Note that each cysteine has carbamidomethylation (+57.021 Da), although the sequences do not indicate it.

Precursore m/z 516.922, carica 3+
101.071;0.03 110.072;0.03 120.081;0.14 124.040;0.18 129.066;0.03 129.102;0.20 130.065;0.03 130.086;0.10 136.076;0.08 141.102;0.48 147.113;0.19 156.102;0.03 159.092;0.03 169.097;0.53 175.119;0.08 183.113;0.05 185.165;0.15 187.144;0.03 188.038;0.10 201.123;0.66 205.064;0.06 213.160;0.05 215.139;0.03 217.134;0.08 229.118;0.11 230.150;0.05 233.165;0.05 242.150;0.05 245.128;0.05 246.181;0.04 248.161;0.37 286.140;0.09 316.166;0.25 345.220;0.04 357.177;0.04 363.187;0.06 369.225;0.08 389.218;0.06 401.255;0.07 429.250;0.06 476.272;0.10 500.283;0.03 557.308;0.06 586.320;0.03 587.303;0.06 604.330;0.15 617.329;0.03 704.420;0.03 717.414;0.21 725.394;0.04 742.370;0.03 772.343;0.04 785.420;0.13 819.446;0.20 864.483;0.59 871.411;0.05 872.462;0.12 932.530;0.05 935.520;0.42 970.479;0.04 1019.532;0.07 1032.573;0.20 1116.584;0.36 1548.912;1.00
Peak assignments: 110.072 is immonium H | 120.081 is immonium F | 129.102 is y1-H2O | 130.086 is y1-NH3 | 147.113 is y1 | 201.123 is a2 | 229.118 is b2 | 246.181 is y2 | 286.140 is b3 | 725.394 is y6 | 772.343 is internal-PFFNHE | 872.462 is y7 | 1019.532 is y8 | 1116.584 is y9
Rank 1: DLGM[+15.9949]PFFNHEVVK (about even) / DIGM[+15.9949]PFFNHEVVK (about even)
Leucine and isoleucine cannot be told apart here.

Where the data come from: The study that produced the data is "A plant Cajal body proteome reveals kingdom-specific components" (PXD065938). The analysed material came from Nicotiana benthamiana. Sample conditions: material: leaf; extract: streptavidin-enriched biotinylated proteins; treatment: biotin labelling; method: Q Exactive HF, top7; pooled peak list. Proteins were subjected to digestion with trypsin. Multiply charged fragments may be listed at their singly charged m/z, since the data were charge-deconvoluted.